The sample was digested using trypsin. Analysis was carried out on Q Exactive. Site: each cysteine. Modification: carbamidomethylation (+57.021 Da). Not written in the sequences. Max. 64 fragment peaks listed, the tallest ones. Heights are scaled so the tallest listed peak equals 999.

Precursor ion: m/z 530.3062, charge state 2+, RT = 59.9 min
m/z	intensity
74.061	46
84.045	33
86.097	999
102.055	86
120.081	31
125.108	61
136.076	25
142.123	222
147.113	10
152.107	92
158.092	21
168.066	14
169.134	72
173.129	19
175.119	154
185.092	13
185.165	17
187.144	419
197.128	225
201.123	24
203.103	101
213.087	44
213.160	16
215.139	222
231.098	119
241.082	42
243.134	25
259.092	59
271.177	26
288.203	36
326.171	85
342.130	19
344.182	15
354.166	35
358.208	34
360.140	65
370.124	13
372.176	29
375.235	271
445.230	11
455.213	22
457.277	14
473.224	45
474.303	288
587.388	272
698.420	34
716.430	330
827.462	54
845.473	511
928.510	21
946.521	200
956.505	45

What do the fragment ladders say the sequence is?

A neutral mass of 1058.598 Da follows from the precursor at m/z 530.3062 with charge 2+.

y-ion series, C-terminus onward, starting at 19.018 (water plus a proton):
y1 175.119: +156.101 = R
y2 288.203: +113.084 = L/I
y3 375.235: +87.032 = S
y4 474.303: +99.068 = V
y5 587.388: +113.085 = L/I
y6 716.430: +129.042 = E
y7 845.473: +129.043 = E
y8 946.521: +101.048 = T
Interval from the last y ion to the full peptide (MH+): 113.08 = L/I

The b-ion series, read from the N-terminus, with a start of 1.007 (one proton):
b2 215.139: +214.132 = a gap consistent with L/I + T
b3 344.182: +129.043 = E
b4 473.224: +129.042 = E

It matches LTEELVSIR, which is 1058.597 Da by calculation. The ladders do not distinguish L from I.

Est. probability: 0.99
Marked peaks:
- 175.119: y(1)
- 288.203: y(2)
- 375.235: y(3)
- 474.303: y(4)
- 587.388: y(5)
- 716.430: y(6)
- 845.473: y(7)
- 946.521: y(8)
- 215.139: b(2)
- 344.182: b(3)
- 473.224: b(4)
- 158.092: y(1)-NH3
- 271.177: y(2)-NH3
- 358.208: y(3)-NH3
- 457.277: y(4)-NH3
- 698.420: y(6)-H2O
- 827.462: y(7)-H2O
- 928.510: y(8)-H2O
- 197.128: b(2)-H2O
- 326.171: b(3)-H2O
- 455.213: b(4)-H2O
- 187.144: a(2)
- 445.230: a(4)
- 173.129: internal-SI-CO
- 185.165: internal-LV-CO
- 201.123: internal-SI
- 203.103: internal-TE-CO
- 213.087: internal-TE-H2O
- 213.160: internal-LV
- 231.098: internal-TE
- 241.082: internal-EE-H2O
- 243.134: internal-EL
- 259.092: internal-EE
- 342.130: internal-TEE-H2O
- 354.166: internal-EEL-H2O
- 360.140: internal-TEE
- 372.176: internal-EEL
- 74.061: imm(T)
- 84.045: imm(E-H2O)
- 86.097: imm(L/I)
- 102.055: imm(E)